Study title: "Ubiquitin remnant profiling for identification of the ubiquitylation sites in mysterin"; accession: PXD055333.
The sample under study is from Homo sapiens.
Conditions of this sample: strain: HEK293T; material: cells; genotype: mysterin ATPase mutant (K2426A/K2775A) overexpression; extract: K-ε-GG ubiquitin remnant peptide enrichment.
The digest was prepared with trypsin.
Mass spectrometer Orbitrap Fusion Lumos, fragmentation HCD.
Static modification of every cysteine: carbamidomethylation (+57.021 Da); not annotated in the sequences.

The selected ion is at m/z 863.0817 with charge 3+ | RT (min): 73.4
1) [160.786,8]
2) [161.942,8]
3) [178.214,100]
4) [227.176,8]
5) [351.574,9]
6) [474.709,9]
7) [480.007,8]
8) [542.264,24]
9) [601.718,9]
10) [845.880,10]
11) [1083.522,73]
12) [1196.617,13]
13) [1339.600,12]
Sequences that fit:
- IIDK[+114.0429]EGDDYEVIPNSNFYVSR | 0.60
- something unlisted | 0.40
Precursor neutral mass: 2586.223 Da
Assigned peaks: 227.176 b2; 542.264 y9²⁺; 1083.522 y9; 1196.617 y10